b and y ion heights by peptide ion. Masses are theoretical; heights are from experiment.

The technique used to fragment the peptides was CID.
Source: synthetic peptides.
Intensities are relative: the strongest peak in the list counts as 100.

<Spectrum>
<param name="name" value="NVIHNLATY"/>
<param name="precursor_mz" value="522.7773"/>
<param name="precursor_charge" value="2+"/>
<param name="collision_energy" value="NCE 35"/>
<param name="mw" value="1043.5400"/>
<mass_to_charge>762.43 863.47 283.13 432.24 182.08 831.44 691.39 354.17 214.12 718.35 359.68 464.26 327.20 381.72 416.22 465.76 467.25 578.30 581.29</mass_to_charge>
<y>100.00 85.99 68.02 49.00 45.00 23.00 20.00 11.00 10.00 5.00 4.00 3.00 2.00 2.00 2.00 2.00 2.00 2.00 2.00</y>
<assignment>"b7+" "b8+" "y2+" "b8++" "y1+" "y7+" "b6+" "y3+" "b2+" "y6+" "y6++" "b4+" "b3+" "b7++" "y7++" "y8++" "y4+" "b5+" "y5+"</assignment>
</Spectrum>

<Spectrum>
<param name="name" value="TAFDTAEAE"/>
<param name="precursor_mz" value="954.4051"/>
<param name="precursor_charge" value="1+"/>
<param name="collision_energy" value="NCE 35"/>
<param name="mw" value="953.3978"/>
<mass_to_charge>807.35 736.31 607.27 782.32 635.25 536.24 520.22 435.19</mass_to_charge>
<y>100.00 60.99 17.00 13.00 12.00 6.00 5.00 4.00</y>
<assignment>"b8+" "b7+" "b6+" "y7+" "y6+" "b5+" "y5+" "b4+"</assignment>
</Spectrum>

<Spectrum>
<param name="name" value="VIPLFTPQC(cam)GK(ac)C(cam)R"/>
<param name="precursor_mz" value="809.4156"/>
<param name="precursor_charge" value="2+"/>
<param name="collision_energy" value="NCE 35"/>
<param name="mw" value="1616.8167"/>
<mass_to_charge>703.34 947.42 1048.47 671.41 570.36 1195.53 598.27 1405.67</mass_to_charge>
<y>100.00 11.00 7.00 5.00 2.00 2.00 1.00 1.00</y>
<assignment>"y11++" "y7+" "y8+" "b6+" "b5+" "y9+" "y9++" "y11+"</assignment>
</Spectrum>

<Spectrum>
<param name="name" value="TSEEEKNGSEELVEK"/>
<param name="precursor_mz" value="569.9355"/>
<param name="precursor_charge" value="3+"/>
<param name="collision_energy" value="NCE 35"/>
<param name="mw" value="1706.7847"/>
<mass_to_charge>746.39 781.35 617.35 481.71 716.83 375.22 488.31 546.23 704.31 667.29 610.75 276.16 438.19 445.73 417.22 502.75 833.43 890.45 818.35 189.09 373.70 409.68 352.66 875.37 631.32 962.41 576.21 1004.49 318.13 447.17 695.84 760.36 309.18 803.88 1091.45 1220.49</mass_to_charge>
<y>100.00 70.02 60.01 37.01 37.01 36.01 34.01 34.01 32.01 29.00 27.00 26.00 26.00 25.00 24.00 24.00 23.00 22.00 16.00 14.00 14.00 12.00 11.00 11.00 10.00 7.00 5.00 5.00 4.00 4.00 4.00 4.00 2.00 2.00 1.00 1.00</y>
<assignment>"y6+" "b14++" "y5+" "b9++" "b13++" "y3+" "y4+" "b10++" "b6+" "b12++" "b11++" "y2+" "b8++" "y8++" "y7++" "y9++" "y7+" "y8+" "b7+" "b2+" "y6++" "b7++" "b6++" "b8+" "y11++" "b9+" "b5+" "y9+" "b3+" "b4+" "y12++" "y13++" "y5++" "y14++" "b10+" "b11+"</assignment>
</Spectrum>

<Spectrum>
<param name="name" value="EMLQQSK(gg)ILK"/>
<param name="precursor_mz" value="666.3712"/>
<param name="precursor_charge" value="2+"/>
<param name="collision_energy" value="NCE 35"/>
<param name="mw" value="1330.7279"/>
<mass_to_charge>830.51 536.78 702.45 958.57 373.28 1185.63 615.42 959.46 480.23 260.20 1072.55 601.85 1071.65 261.09 630.29 374.17 502.23 717.32 593.32</mass_to_charge>
<y>100.00 98.00 87.99 52.98 32.01 29.00 25.00 24.00 23.00 22.00 22.00 21.00 21.00 16.00 14.00 12.00 7.00 4.00 3.00</y>
<assignment>"y6+" "b8++" "y5+" "y7+" "y3+" "b9+" "y4+" "b7+" "b7++" "y2+" "b8+" "y9++" "y8+" "b2+" "b5+" "b3+" "b4+" "b6+" "b9++"</assignment>
</Spectrum>

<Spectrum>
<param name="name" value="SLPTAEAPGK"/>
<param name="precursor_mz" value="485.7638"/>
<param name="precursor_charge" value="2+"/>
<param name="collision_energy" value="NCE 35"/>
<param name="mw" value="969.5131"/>
<mass_to_charge>385.71 770.40 201.12 301.19 501.27 572.30 372.22 470.26 670.34 673.35</mass_to_charge>
<y>100.00 18.99 5.00 2.00 2.00 2.00 1.00 1.00 1.00 1.00</y>
<assignment>"y8++" "y8+" "b2+" "y3+" "y5+" "y6+" "y4+" "b5+" "b7+" "y7+"</assignment>
</Spectrum>

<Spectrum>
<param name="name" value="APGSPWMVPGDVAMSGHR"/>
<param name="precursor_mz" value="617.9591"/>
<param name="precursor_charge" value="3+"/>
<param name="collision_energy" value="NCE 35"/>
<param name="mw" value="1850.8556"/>
<mass_to_charge>770.36 513.74 658.31 587.27 826.39 456.23 1026.48 1095.49 842.39 369.20 727.32 313.15 563.28 1194.56 1265.60 596.28 757.38 813.88 329.66 379.19 721.84 294.14 929.43 628.80 839.38 1125.55 312.18 436.71 872.40 890.92 226.12 980.47 1256.59</mass_to_charge>
<y>100.00 81.98 43.99 42.99 39.99 30.00 30.00 24.00 22.00 16.00 11.00 10.00 7.00 7.00 7.00 6.00 6.00 6.00 5.00 5.00 5.00 4.00 4.00 3.00 3.00 3.00 2.00 2.00 2.00 2.00 1.00 1.00 1.00</y>
<assignment>"y14++" "y10++" "y6+" "y5+" "b8+" "y4+" "y10+" "b11+" "y16++" "y3+" "b7+" "b4+" "y11++" "b12+" "b13+" "b6+" "y7+" "y15++" "y6++" "y7++" "y13++" "y5++" "y9+" "y12++" "b17++" "y11+" "y2+" "y8++" "y8+" "y17++" "b3+" "b10+" "y12+"</assignment>
</Spectrum>

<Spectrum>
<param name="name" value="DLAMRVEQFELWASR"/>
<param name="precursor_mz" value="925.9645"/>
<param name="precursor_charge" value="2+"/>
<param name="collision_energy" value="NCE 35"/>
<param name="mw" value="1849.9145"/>
<mass_to_charge>868.45 632.35 1036.52 1219.58 1264.63 815.41 1165.56 908.46 1332.66 587.30 519.27 710.87 761.39 811.91 943.47 1518.74 1676.81 333.19 776.39 795.39 1090.54 1589.78</mass_to_charge>
<y>100.00 12.00 10.00 10.00 8.00 7.00 7.00 6.00 6.00 3.00 2.00 2.00 2.00 2.00 2.00 2.00 2.00 1.00 1.00 1.00 1.00 1.00</y>
<assignment>"y14++" "y5+" "y8+" "b10+" "y10+" "b7+" "y9+" "y7+" "b11+" "b5+" "y4+" "y11++" "y6+" "y13++" "b8+" "b12+" "b14+" "y3+" "y12++" "b13++" "b9+" "b13+"</assignment>
</Spectrum>

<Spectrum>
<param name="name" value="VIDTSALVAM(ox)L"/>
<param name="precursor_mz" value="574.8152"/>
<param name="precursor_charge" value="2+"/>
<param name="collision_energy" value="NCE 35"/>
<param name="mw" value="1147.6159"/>
<mass_to_charge>700.39 449.24 799.46 350.17 562.33 587.30 279.14 516.27 870.49 1017.53 429.23 936.47 633.36 720.40 213.16 821.44 328.19 1049.55</mass_to_charge>
<y>100.00 95.02 85.01 60.99 60.99 21.00 18.01 17.00 15.00 14.00 11.00 10.00 9.00 6.00 5.00 5.00 2.00 2.00</y>
<assignment>"b7+" "y4+" "b8+" "y3+" "y5+" "b6+" "y2+" "b5+" "b9+" "b10+" "b4+" "y9+" "y6+" "y7+" "b2+" "y8+" "b3+" "y10+"</assignment>
</Spectrum>

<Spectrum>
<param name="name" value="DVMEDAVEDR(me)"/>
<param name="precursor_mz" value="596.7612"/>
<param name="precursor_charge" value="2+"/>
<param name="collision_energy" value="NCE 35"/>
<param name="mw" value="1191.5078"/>
<mass_to_charge>489.71 978.42 433.20 847.38 718.34 760.32 532.27 661.25 475.19 603.31 215.10 304.16 346.14 889.36 590.21 1004.39 189.13 539.25</mass_to_charge>
<y>100.00 50.98 45.00 45.00 43.99 37.01 33.01 23.00 18.01 13.00 12.00 12.00 12.00 11.00 4.00 3.00 2.00 2.00</y>
<assignment>"y8++" "y8+" "y3+" "y7+" "y6+" "b7+" "y4+" "b6+" "b4+" "y5+" "b2+" "y2+" "b3+" "b8+" "b5+" "b9+" "y1+" "y9++"</assignment>
</Spectrum>

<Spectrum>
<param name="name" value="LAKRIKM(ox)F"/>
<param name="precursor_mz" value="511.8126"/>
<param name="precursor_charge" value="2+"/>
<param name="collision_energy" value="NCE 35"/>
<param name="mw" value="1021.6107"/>
<mass_to_charge>429.27 710.40 419.75 455.27 313.22 469.32 838.50 355.70 277.65 441.22 582.41 554.30 166.09 185.13 909.53 235.17 857.54</mass_to_charge>
<y>100.00 81.01 64.99 33.01 21.00 21.00 20.00 16.00 9.00 9.00 9.00 8.00 7.00 5.00 3.00 2.00 1.00</y>
<assignment>"b7++" "y5+" "y6++" "y7++" "b3+" "b4+" "y6+" "y5++" "y4++" "y3+" "b5+" "y4+" "y1+" "b2+" "y7+" "b4++" "b7+"</assignment>
</Spectrum>

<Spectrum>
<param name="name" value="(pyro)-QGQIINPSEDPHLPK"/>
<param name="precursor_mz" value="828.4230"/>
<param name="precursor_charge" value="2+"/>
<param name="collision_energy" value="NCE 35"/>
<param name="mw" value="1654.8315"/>
<mass_to_charge>1019.52 1133.56 297.12 410.20 1412.68 591.36 523.29 706.39 1246.64 637.33 244.17 922.46 1299.60 357.25 510.26 567.28 623.82 680.37 755.37 650.30 734.38 772.91 1065.48 494.31 744.40 835.43 1509.73</mass_to_charge>
<y>100.00 81.01 48.00 48.00 46.00 43.99 30.00 12.00 11.00 8.00 6.00 6.00 6.00 4.00 4.00 4.00 4.00 4.00 3.00 2.00 2.00 2.00 2.00 1.00 1.00 1.00 1.00</y>
<assignment>"y9+" "y10+" "b3+" "b4+" "b13+" "y5+" "b5+" "y6+" "y11+" "b6+" "y2+" "y8+" "b12+" "y3+" "y9++" "y10++" "y11++" "y12++" "b14++" "b12++" "b7+" "y14++" "b10+" "y4+" "y13++" "y7+" "b14+"</assignment>
</Spectrum>